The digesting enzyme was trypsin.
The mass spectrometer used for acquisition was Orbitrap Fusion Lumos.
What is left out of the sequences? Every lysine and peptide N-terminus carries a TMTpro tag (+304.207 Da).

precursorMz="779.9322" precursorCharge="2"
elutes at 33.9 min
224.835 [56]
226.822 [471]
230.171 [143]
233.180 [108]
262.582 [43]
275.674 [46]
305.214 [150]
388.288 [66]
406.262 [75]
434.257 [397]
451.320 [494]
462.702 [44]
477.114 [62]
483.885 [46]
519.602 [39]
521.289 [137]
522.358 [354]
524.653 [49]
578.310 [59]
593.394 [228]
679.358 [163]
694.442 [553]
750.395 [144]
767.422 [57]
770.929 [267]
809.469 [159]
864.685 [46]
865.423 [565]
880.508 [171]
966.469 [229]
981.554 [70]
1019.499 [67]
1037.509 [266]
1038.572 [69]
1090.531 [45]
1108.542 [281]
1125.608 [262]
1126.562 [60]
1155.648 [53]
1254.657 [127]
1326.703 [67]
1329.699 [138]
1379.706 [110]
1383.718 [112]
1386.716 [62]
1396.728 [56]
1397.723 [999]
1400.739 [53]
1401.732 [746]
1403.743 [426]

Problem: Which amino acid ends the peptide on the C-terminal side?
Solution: That is lysine (K).

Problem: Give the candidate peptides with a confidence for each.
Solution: ESGTADTAAK, secure

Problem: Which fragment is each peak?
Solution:
| m/z | ion |
|---|---|
| 451.320 | y(1)+ |
| 522.358 | y(2)+ |
| 593.394 | y(3)+ |
| 694.442 | y(4)+ |
| 809.469 | y(5)+ |
| 880.508 | y(6)+ |
| 981.554 | y(7)+ |
| 1038.572 | y(8)+ |
| 1125.608 | y(9)+ |
| 434.257 | b(1)+ |
| 521.289 | b(2)+ |
| 578.310 | b(3)+ |
| 679.358 | b(4)+ |
| 750.395 | b(5)+ |
| 865.423 | b(6)+ |
| 966.469 | b(7)+ |
| 1037.509 | b(8)+ |
| 1108.542 | b(9)+ |
| 1019.499 | b(8)-H2O+ |
| 1090.531 | b(9)-H2O+ |
| 406.262 | a(1)+ |
| 770.929 | p-H2O++ |
| 305.214 | tag ion |

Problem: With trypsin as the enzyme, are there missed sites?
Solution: No, none.

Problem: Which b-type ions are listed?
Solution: b1, b2, b3, b4, b5, b6, b7, b8 and b9.

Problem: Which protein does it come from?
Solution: Glutamine transport system substrate-binding protein (glnH, Q6MPM3), residues 23 to 32.